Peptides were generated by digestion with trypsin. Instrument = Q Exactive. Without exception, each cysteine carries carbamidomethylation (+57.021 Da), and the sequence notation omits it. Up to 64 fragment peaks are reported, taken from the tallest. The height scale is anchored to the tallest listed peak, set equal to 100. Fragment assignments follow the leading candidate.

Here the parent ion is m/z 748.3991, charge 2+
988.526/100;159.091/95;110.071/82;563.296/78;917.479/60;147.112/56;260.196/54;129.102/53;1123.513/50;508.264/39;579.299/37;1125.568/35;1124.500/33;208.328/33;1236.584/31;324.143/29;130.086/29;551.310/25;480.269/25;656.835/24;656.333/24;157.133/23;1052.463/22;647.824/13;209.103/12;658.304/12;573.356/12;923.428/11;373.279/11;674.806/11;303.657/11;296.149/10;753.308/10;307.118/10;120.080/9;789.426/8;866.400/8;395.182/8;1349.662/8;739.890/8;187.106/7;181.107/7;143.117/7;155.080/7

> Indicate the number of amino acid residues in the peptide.
Residues: 14.

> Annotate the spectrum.
y10 (988.526), Imm-W (159.091), Imm-H (110.071), y11^2+ (563.296), y9 (917.479), y1 (147.112), y2 (260.196), y1-18 (129.102), b11 (1123.513), b4 (508.264), b5 (579.299), y11 (1125.568), b12 (1236.584), int(WH) (324.143), y1-17 (130.086), a4 (480.269), y12^2+ 13C (656.835), y12^2+ (656.333), a2 (157.133), b10 (1052.463), y12-17^2+ (647.824), int(HA) (209.103), y5 (573.356), b9 (923.428), y3 (373.279), int(WH-28) (296.149), y7 (789.426), int(WHA) (395.182), b13 (1349.662), precursor-17^2+ (739.890), int(HA-28) (181.107)

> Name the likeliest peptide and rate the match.
ALWHAGATDEALLK 0.99

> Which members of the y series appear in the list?
y1, y2, y3, y5, y7, y9, y10, y11 and y12.

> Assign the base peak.
m/z 988.526 is y10: the last 10 residues (AGATDEALLK), charge 1+.

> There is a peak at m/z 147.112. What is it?
Ion: y1. m/z: 147.112. Corresponds to the last residue (K), charge 1+.